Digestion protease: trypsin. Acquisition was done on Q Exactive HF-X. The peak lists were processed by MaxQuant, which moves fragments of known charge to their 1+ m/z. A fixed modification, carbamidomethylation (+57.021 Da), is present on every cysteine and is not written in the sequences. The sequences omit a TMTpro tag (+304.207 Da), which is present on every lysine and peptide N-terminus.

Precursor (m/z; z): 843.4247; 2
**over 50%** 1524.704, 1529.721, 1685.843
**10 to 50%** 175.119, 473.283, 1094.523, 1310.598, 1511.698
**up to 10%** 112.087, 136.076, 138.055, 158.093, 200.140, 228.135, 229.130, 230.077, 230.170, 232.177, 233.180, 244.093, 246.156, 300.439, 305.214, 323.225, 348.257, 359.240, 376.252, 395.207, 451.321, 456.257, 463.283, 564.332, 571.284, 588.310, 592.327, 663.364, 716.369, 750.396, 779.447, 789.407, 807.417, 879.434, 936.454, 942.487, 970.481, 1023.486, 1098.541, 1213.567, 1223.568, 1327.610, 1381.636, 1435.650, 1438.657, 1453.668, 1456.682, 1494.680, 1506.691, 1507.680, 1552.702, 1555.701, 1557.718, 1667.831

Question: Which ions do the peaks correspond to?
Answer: 175.119 -> y1 +R | 246.156 -> y2 +A | 359.240 -> y3 +I | 473.283 -> y4 +N | 588.310 -> y5 +D | 716.369 -> y6 +Q | 879.434 -> y7 +Y | 936.454 -> y8 +G | 1023.486 -> y9 +S | 1094.523 -> y10 +A | 1223.568 -> y11 +E | 1310.598 -> y12 +S | 376.252 -> b1 +A | 463.283 -> b2 +S | 592.327 -> b3 +E | 663.364 -> b4 +A | 750.396 -> b5 +S | 807.417 -> b6 +G | 970.481 -> b7 +Y | 1098.541 -> b8 +Q | 1213.567 -> b9 +D | 1327.610 -> b10 +N | 158.093 -> y1-17 | 229.130 -> y2-17 | 456.257 -> y4-17 | 571.284 -> y5-17 | 789.407 -> b6-18 | 348.257 -> a1 | 564.332 -> a3 | 942.487 -> a7 | 1685.843 -> precursor | 112.087 -> imm. R-17 | 136.076 -> imm. Y | 305.214 -> whole tag

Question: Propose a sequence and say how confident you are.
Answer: ASEASGYQDNIAR [confident, 99%]

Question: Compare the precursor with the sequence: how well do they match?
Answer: A theoretical m/z of 843.4243 puts the error at +0.4 ppm.

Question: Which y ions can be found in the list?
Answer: y1, y2, y3, y4, y5, y6, y7, y8, y9, y10, y11 and y12.

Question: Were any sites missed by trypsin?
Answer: No missed cleavages.